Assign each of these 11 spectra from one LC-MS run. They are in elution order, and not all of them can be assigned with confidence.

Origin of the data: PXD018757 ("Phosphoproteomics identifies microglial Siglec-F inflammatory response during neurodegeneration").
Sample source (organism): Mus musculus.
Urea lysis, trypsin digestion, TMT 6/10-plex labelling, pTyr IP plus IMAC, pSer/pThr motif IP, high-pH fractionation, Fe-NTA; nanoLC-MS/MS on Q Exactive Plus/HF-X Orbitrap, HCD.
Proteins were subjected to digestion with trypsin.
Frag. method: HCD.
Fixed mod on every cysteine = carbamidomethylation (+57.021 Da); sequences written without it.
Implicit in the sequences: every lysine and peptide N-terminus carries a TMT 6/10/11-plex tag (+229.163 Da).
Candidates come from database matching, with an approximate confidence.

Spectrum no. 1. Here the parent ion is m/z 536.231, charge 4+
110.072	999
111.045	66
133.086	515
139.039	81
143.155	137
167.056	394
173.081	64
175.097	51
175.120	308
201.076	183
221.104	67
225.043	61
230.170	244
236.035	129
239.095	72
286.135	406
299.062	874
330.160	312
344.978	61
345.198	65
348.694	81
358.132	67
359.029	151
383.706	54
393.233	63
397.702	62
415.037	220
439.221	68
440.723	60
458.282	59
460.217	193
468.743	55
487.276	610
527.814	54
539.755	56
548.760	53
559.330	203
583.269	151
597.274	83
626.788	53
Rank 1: DLTHS(ph)DSESSLHM(ox)SDR
Confidence: favoured
Alternative assignments: DLTHSDS(ph)ESSLHM(ox)SDR (outside chance); DLTHSDSESSLHM(ox)S(ph)DR (outside chance)
The peaks do not settle the modification site.
Fragment matches, assuming the first:
* 110.07 = immonium H
* 175.12 = y1
* 230.17 = tag ion
* 345.20 = b1
* 348.69 = b4^2
* 440.72 = b6-H3PO4^2
* 458.28 = b2
* 460.22 = y4-CH4SO
* 548.76 = b8-H3PO4^2
* 559.33 = b3
* 597.27 = y5-CH4SO

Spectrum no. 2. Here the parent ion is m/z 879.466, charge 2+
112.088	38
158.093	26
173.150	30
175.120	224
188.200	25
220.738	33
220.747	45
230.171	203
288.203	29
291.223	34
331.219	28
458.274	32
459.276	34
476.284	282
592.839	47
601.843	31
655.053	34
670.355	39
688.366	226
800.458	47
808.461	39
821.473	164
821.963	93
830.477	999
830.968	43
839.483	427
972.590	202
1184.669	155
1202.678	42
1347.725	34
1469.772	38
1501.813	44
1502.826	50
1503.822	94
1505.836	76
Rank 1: TQSKS(ph)PDSTLR
Confidence: probable
Alternative assignments: TQS(ph)KSPDSTLR (outside chance)
The peaks do not settle the modification site.
Modified residues: phosphorylation on S5
Fragment matches, assuming the first:
* 112.09 = immonium R-NH3
* 158.09 = y1-NH3
* 175.12 = y1
* 230.17 = tag ion
* 288.20 = y2
* 331.22 = b1
* 458.27 = y4-H2O
* 459.28 = b2
* 476.28 = y4
* 592.84 = b7-H3PO4^2
* 670.36 = y6-H2O
* 688.37 = y6
* 830.48 = parent-H3PO4^2
* 972.59 = b5-H3PO4
* 1184.67 = b7-H3PO4

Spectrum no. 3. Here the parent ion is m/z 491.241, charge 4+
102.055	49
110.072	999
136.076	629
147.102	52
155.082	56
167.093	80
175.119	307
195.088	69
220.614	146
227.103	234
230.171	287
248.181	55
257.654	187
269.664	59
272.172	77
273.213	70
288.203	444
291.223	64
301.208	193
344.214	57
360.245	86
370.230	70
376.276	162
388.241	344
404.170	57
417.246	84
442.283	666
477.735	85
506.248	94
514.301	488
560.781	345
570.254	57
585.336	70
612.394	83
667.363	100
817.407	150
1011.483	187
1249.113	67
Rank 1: ASYSS(ph)QHGHLAPELR
Confidence: uncertain
Alternative assignments: ASYS(ph)SQHGHLAPELR (uncertain); ASY(ph)SSQHGHLAPELR (outside chance)
The peaks do not settle the modification site.
Fragment matches, assuming the first:
* 102.06 = immonium E
* 110.07 = immonium H
* 136.08 = immonium Y
* 167.09 = internal HG-CO
* 175.12 = y1
* 195.09 = internal HG
* 227.10 = internal PE
* 230.17 = tag ion
* 257.65 = y4^2
* 273.21 = a1
* 288.20 = y2
* 301.21 = b1
* 360.25 = a2
* 370.23 = b2-H2O
* 388.24 = b2
* 417.25 = y3
* 514.30 = y4
* 585.34 = y5

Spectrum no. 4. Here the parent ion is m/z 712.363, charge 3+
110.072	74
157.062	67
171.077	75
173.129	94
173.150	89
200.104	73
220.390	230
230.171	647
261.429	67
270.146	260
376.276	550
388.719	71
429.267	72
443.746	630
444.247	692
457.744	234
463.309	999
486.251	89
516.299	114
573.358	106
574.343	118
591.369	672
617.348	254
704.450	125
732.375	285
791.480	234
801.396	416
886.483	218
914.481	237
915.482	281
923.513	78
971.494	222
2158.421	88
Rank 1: AQSTDS(ph)LGTSSSLQSK
Confidence: secure
Modified residues: phosphorylation on S6
Fragment matches:
* 230.17 = tag ion
* 376.28 = y1
* 429.27 = b2
* 463.31 = y2
* 516.30 = b3
* 573.36 = y3-H2O
* 574.34 = y3-NH3
* 591.37 = y3
* 617.35 = b4
* 704.45 = y4
* 732.38 = b5
* 791.48 = y5
* 801.40 = b6-H3PO4
* 914.48 = b7-H3PO4
* 971.49 = b8-H3PO4

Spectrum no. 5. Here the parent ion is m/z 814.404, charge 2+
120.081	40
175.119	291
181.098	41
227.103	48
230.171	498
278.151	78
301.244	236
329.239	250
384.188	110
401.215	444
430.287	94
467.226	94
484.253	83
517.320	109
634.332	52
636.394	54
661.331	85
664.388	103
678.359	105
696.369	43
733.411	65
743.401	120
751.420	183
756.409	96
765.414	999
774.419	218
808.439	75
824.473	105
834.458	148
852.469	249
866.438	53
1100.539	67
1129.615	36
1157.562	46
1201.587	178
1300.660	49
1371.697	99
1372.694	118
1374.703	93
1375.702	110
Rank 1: VTSFSTPPT(ph)PER
Confidence: secure
Modified residues: phosphorylation on T9
Fragment matches:
* 120.08 = immonium F
* 175.12 = y1
* 227.10 = internal PE
* 230.17 = tag ion
* 301.24 = a1
* 329.24 = b1
* 384.19 = y3-NH3
* 401.22 = y3
* 430.29 = b2
* 484.25 = y4-H3PO4
* 517.32 = b3
* 636.39 = a4
* 664.39 = b4
* 678.36 = y6-H3PO4
* 733.41 = b5-H2O
* 751.42 = b5
* 765.41 = parent-H3PO4^2
* 824.47 = a6
* 834.46 = b6-H2O
* 852.47 = b6
* 866.44 = y8-H3PO4
* 1100.54 = y10-H3PO4
* 1129.62 = b9-H3PO4
* 1201.59 = y11-H3PO4

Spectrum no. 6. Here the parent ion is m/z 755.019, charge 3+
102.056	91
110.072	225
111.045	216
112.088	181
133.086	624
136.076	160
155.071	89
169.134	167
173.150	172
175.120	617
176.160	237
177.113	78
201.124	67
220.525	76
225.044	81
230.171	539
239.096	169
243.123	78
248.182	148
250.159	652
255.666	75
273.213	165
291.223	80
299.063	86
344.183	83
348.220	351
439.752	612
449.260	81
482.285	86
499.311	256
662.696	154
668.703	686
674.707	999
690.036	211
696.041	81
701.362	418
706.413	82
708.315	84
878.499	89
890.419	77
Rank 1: S(ph)M(ox)EVLSVTDGGS(ph)PVPARR
Confidence: uncertain
Alternative assignments: SM(ox)EVLS(ph)VTDGGS(ph)PVPARR (outside chance)
The peaks do not settle the modification site.
Fragment matches, assuming the first:
* 102.06 = immonium E
* 112.09 = immonium R-NH3
* 175.12 = y1
* 230.17 = tag ion
* 250.16 = y4^2
* 348.22 = y6^2
* 439.75 = y9-H3PO4^2
* 482.29 = y4-NH3
* 499.31 = y4
* 708.32 = b4-CH4SO
* 878.50 = y9-H3PO4

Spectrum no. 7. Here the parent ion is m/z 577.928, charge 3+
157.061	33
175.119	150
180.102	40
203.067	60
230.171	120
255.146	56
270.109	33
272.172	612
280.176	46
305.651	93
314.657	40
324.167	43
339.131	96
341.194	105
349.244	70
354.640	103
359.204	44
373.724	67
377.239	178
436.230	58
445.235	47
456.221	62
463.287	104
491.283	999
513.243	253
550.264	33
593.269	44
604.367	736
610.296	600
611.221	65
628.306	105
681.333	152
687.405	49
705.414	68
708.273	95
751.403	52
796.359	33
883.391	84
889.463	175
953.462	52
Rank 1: FNLM(ox)SDAPGDS(ph)PR
Confidence: secure
Modified residues: oxidation on M4 and phosphorylation on S11
Fragment matches:
* 175.12 = y1
* 203.07 = internal SD
* 230.17 = tag ion
* 255.15 = y2-NH3
* 270.11 = internal PGD
* 272.17 = y2
* 305.65 = y6-H3PO4^2
* 341.19 = y3-H3PO4
* 349.24 = a1
* 354.64 = y6^2
* 377.24 = b1
* 456.22 = y4-H3PO4
* 463.29 = a2
* 491.28 = b2
* 513.24 = y5-H3PO4
* 604.37 = b3
* 610.30 = y6-H3PO4
* 611.22 = y5
* 681.33 = y7-H3PO4
* 687.41 = b4-CH4SO
* 708.27 = y6
* 751.40 = b4
* 796.36 = y8-H3PO4
* 883.39 = y9-H3PO4
* 889.46 = b6-CH4SO
* 953.46 = b6

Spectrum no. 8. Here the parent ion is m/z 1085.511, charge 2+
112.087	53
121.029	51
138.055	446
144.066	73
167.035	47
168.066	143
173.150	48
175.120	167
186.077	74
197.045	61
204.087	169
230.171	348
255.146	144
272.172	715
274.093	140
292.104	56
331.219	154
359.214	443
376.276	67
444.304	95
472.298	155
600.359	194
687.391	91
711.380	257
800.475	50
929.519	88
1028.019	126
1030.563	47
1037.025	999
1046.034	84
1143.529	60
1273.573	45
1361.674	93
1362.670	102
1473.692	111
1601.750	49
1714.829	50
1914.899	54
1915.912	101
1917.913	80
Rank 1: EIQSLETSEDQLS(ph)EPR
Confidence: secure
Modified residues: phosphorylation on S13
Fragment matches:
* 112.09 = immonium R-NH3
* 175.12 = y1
* 230.17 = tag ion
* 255.15 = y2-NH3
* 272.17 = y2
* 331.22 = a1
* 359.21 = b1
* 444.30 = a2
* 472.30 = b2
* 600.36 = b3
* 687.39 = b4
* 711.38 = y6-H3PO4
* 800.48 = b5
* 929.52 = b6
* 1030.56 = b7
* 1143.53 = y10-H3PO4
* 1361.67 = b10
* 1362.67 = b10+i

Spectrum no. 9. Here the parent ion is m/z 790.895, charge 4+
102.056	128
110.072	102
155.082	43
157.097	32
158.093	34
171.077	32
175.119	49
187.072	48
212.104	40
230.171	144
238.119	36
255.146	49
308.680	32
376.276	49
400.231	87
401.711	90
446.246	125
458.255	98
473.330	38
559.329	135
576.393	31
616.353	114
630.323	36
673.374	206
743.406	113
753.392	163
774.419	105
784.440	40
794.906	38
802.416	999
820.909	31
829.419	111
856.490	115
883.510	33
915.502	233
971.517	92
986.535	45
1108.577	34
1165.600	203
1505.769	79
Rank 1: SEIGGELAASSGVST(ph)PGSVGHDIITEQPR
Confidence: probable
Alternative assignments: SEIGGELAAS(ph)SGVSTPGSVGHDIITEQPR (outside chance)
The peaks do not settle the modification site.
Modified residues: phosphorylation on T15
Fragment matches, assuming the first:
* 102.06 = immonium E
* 110.07 = immonium H
* 155.08 = internal PG
* 157.10 = internal GV
* 158.09 = y1-NH3
* 175.12 = y1
* 187.07 = internal GE
* 230.17 = tag ion
* 255.15 = y2-NH3
* 400.23 = y3
* 446.25 = b2
* 559.33 = b3
* 616.35 = b4
* 630.32 = y5
* 673.37 = b5
* 743.41 = y6
* 753.39 = y14^2
* 774.42 = a6
* 794.91 = y15-H3PO4^2
* 802.42 = b6
* 856.49 = y7
* 915.50 = b7
* 971.52 = y8
* 986.54 = b8
* 1108.58 = y9
* 1165.60 = y10
* 1505.77 = y14

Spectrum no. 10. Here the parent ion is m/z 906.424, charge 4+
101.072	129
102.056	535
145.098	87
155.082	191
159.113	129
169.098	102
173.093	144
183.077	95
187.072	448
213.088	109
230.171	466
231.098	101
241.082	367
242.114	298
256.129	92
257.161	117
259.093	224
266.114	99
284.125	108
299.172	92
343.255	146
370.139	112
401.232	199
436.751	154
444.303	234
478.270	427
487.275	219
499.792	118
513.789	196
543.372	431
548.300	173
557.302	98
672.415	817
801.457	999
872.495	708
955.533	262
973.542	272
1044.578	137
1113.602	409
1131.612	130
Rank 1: LTVEEATASVS(ph)EGGGLQGITM(ox)KDSDEEEEG
Confidence: uncertain
Alternative assignments: LTVEEATASVSEGGGLQGITM(ox)KDS(ph)DEEEEG (outside chance); LTVEEATASVSEGGGLQGIT(ph)M(ox)KDSDEEEEG (outside chance); LTVEEATAS(ph)VSEGGGLQGITM(ox)KDSDEEEEG (outside chance)
The peaks do not settle the modification site.
Fragment matches, assuming the first:
* 101.07 = immonium Q
* 102.06 = immonium E
* 145.10 = internal AT-CO
* 155.08 = internal AT-H2O
* 173.09 = internal AT
* 187.07 = y2-H2O
* 230.17 = tag ion
* 231.10 = internal EE-CO
* 241.08 = internal EE-H2O
* 259.09 = internal EE
* 299.17 = internal GLQ
* 343.26 = b1
* 444.30 = b2
* 543.37 = b3
* 672.42 = b4
* 801.46 = b5
* 872.50 = b6
* 955.53 = b7-H2O
* 973.54 = b7
* 1044.58 = b8
* 1113.60 = b9-H2O
* 1131.61 = b9

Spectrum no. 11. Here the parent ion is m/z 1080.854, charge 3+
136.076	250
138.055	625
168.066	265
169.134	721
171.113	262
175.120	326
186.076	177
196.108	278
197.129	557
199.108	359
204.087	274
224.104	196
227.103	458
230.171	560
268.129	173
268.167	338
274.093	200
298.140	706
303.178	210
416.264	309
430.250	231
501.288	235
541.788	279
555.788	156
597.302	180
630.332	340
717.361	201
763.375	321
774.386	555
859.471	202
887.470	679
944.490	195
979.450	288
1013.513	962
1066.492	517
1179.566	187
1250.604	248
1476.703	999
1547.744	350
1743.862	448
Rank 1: AEAESGLGS(ph)PTSTPVAPEALSSEMSELGAR
Confidence: probable
Modified residues: phosphorylation on S9
Fragment matches:
* 169.13 = internal PV-CO
* 171.11 = internal GL
* 175.12 = y1
* 197.13 = internal PV
* 199.11 = internal PT
* 227.10 = internal PE
* 230.17 = tag ion
* 268.17 = internal PVA
* 298.14 = internal APE
* 303.18 = y3
* 416.26 = y4
* 430.25 = b2
* 501.29 = b3
* 630.33 = b4
* 717.36 = b5
* 763.38 = y7
* 774.39 = b6
* 859.47 = a7
* 887.47 = b7
* 944.49 = b8
* 979.45 = y9
* 1013.51 = b9-H3PO4
* 1066.49 = y10
* 1179.57 = y11
* 1250.60 = y12
* 1476.70 = y14
* 1547.74 = y15
* 1743.86 = y17